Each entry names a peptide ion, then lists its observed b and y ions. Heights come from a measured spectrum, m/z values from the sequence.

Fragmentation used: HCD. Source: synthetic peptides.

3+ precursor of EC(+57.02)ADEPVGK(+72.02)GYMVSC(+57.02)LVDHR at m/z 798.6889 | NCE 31
175.119;430 <y1>
312.178;999 <y2>
427.205;312 <y3>
476.145;13 <b4>
526.273;196 <y4>
558.237;6 <b10^2+>
639.357;88 <y5>
797.379;120 <y13^2+>
846.913;8 <y14^2+>
858.330;36 <b8>
984.431;3 <b17^2+>
1017.475;4 <y17^2+>
1052.993;11 <y18^2+>
1116.529;485 <y9>
1279.592;14 <y10>
1336.614;107 <y11>
1536.730;2 <y12>
1593.751;66 <y13>

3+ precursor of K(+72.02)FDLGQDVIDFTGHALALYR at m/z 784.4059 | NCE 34
175.119;181 <y1>
338.182;117 <y2>
348.192;362 <b2>
381.195;11 <b6^2+>
422.245;87 <y7^2+>
450.756;44 <y8^2+>
451.266;130 <y3>
463.219;999 <b3>
501.280;32 <y9^2+>
522.303;225 <y4>
574.814;94 <y10^2+>
576.303;67 <b4>
632.328;118 <y11^2+>
633.324;59 <b5>
635.388;189 <y5>
688.870;116 <y12^2+>
706.425;344 <y6>
738.404;77 <y13^2+>
761.383;24 <b6>
795.917;85 <y14^2+>
843.484;179 <y7>
859.947;15 <y15^2+>
876.410;61 <b7>
888.457;137 <y16^2+>
900.505;465 <y8>
944.999;38 <y17^2+>
975.478;27 <b8>
1001.553;424 <y9>
1076.047;18 <y19^2+>
1148.621;440 <y10>
1203.589;11 <b10>
1263.648;811 <y11>
1376.732;512 <y12>
1475.801;104 <y13>
1590.828;102 <y14>
1775.907;15 <y16>

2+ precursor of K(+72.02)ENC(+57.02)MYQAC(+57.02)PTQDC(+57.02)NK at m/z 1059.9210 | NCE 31
147.113;267 <y1>
261.156;275 <y2>
330.166;999 <b2>
444.209;785 <b3>
536.213;29 <y4>
547.224;38 <y9^2+>
1022.403;29 <y8>
1026.402;28 <b7>
1093.440;9 <y9>
1257.470;45 <b9>

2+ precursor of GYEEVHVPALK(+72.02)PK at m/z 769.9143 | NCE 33
147.113;156 <y1>
221.092;198 <b2>
244.166;647 <y2>
350.135;142 <b3>
358.156;29 <b6^2+>
444.282;143 <y3>
456.217;11 <b8^2+>
479.177;192 <b4>
481.295;56 <y8^2+>
530.829;21 <y9^2+>
557.366;36 <y4>
578.246;87 <b5>
595.351;22 <y10^2+>
628.403;21 <y5>
659.872;26 <y11^2+>
715.305;461 <b6>
725.456;999 <y6>
814.373;686 <b7>
824.524;249 <y7>
911.426;19 <b8>
961.583;350 <y8>
982.463;57 <b9>
1060.651;51 <y9>
1095.547;98 <b10>
1189.694;36 <y10>
1295.663;154 <b11>
1318.737;25 <y11>

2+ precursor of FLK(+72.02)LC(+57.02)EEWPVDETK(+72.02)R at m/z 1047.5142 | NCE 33
175.119;633 <y1>
261.160;105 <b2>
461.276;648 <b3>
476.283;98 <y3>
605.325;309 <y4>
720.352;100 <y5>
916.473;999 <y7>
1102.553;298 <y8>
1231.595;191 <y9>
1360.638;193 <y10>

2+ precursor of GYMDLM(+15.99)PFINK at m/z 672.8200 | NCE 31
147.113;275 <y1>
221.092;619 <b2>
261.156;559 <y2>
352.133;66 <b3>
374.240;262 <y3>
383.202;29 <y6^2+>
439.744;10 <y7^2+>
467.159;53 <b4>
521.308;20 <y4>
580.244;62 <b5>
618.361;999 <y5>
765.396;286 <y6>
878.480;124 <y7>
971.400;9 <b8>
993.507;278 <y8>
1124.548;111 <y9>